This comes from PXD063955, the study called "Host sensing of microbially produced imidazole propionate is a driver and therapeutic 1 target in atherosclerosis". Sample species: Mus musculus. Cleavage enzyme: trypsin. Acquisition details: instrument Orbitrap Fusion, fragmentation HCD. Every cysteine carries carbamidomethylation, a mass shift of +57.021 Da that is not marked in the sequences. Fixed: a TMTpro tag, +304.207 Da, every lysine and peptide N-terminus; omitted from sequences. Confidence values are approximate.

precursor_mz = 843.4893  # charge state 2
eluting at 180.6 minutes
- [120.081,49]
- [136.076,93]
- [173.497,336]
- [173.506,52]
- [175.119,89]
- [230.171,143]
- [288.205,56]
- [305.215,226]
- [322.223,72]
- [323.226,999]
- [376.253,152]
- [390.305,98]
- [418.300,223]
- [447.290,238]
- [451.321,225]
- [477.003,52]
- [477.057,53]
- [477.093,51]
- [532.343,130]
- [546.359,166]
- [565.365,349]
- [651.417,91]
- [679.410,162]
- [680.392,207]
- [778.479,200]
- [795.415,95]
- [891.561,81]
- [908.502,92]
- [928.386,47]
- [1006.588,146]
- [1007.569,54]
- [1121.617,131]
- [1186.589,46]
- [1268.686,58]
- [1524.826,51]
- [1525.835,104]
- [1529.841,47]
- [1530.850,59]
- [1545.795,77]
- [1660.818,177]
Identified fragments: 451.32 = y1 +K, 565.37 = y2 +N, 680.39 = y3 +N[Deamidated], 795.42 = y4 +D, 908.50 = y5 +I, 1007.57 = y6 +V, 1268.69 = y8 +NF, 418.30 = b1 +I, 532.34 = b2 +N, 679.41 = b3 +F, 778.48 = b4 +V, 891.56 = b5 +I, 1006.59 = b6 +D, 1121.62 = b7 +N[Deamidated], 390.31 = a1, 651.42 = a3, 120.08 = imm F, 305.22 = cleaved tag
Top candidate: INFVIDN[Deamidated]NK
Confidence: firm
Modifications: deamidation on N7
Molecular formula: C64[13C]14H126N14[15N]4O22
Error: -0.3 ppm
Source protein: Cold shock domain-containing protein E1 (Csde1, Q91W50)
Taxon: Mus musculus
Residues the ladder does not order: none